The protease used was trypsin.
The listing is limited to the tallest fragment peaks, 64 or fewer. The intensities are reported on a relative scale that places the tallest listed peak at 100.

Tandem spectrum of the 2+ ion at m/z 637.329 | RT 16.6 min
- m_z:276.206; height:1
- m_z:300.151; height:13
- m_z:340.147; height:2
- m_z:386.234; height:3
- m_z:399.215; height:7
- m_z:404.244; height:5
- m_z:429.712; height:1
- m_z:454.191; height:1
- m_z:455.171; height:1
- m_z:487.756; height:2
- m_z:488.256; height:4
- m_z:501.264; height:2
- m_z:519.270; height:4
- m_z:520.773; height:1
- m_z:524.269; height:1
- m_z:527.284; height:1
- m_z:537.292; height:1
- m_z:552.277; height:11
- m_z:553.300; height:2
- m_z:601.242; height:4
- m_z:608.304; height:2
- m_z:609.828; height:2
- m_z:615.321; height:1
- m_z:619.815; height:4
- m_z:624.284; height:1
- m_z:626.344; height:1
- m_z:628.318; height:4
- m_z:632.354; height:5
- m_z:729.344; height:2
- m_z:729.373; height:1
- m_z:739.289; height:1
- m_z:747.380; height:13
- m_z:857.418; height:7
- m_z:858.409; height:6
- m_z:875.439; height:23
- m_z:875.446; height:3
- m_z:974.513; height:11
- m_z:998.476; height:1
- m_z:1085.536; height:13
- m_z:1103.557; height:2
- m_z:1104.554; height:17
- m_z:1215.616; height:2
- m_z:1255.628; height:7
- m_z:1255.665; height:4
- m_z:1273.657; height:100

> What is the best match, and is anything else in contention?
GLEVQDLDEKK
Probability correct: 99%

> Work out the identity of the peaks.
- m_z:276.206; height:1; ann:n/a
- m_z:300.151; height:13; ann:b3+
- m_z:340.147; height:2; ann:n/a
- m_z:386.234; height:3; ann:y3-H2O+
- m_z:399.215; height:7; ann:b4+
- m_z:404.244; height:5; ann:y3+
- m_z:429.712; height:1; ann:y7-NH3++
- m_z:454.191; height:1; ann:n/a
- m_z:455.171; height:1; ann:n/a
- m_z:487.756; height:2; ann:y8++
- m_z:488.256; height:4; ann:n/a
- m_z:501.264; height:2; ann:y4-H2O+
- m_z:519.270; height:4; ann:y4+
- m_z:520.773; height:1; ann:n/a
- m_z:524.269; height:1; ann:n/a
- m_z:527.284; height:1; ann:b5+
- m_z:537.292; height:1; ann:n/a
- m_z:552.277; height:11; ann:y9++
- m_z:553.300; height:2; ann:n/a
- m_z:601.242; height:4; ann:n/a
- m_z:608.304; height:2; ann:n/a
- m_z:609.828; height:2; ann:n/a
- m_z:615.321; height:1; ann:y5-NH3+
- m_z:619.815; height:4; ann:n/a
- m_z:624.284; height:1; ann:b6-H2O+
- m_z:626.344; height:1; ann:n/a
- m_z:628.318; height:4; ann:precursor-H2O++
- m_z:632.354; height:5; ann:y5+
- m_z:729.344; height:2; ann:n/a
- m_z:729.373; height:1; ann:y6-H2O+
- m_z:739.289; height:1; ann:n/a
- m_z:747.380; height:13; ann:y6+
- m_z:857.418; height:7; ann:y7-H2O+
- m_z:858.409; height:6; ann:y7-NH3+
- m_z:875.439; height:23; ann:n/a
- m_z:875.446; height:3; ann:y7+
- m_z:974.513; height:11; ann:y8+
- m_z:998.476; height:1; ann:n/a
- m_z:1085.536; height:13; ann:y9-H2O+
- m_z:1103.557; height:2; ann:y9+
- m_z:1104.554; height:17; ann:n/a
- m_z:1215.616; height:2; ann:n/a
- m_z:1255.628; height:7; ann:n/a
- m_z:1255.665; height:4; ann:n/a
- m_z:1273.657; height:100; ann:precursor+

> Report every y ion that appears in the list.
y3, y4, y5, y6, y7, y8 and y9.

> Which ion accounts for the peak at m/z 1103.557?
m/z: 1103.557 | Ion: y9+ | Description: the last 9 residues (EVQDLDEKK), charge 1+

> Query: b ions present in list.
b3, b4 and b5.

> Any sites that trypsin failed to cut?
The peptide has 1, after K10.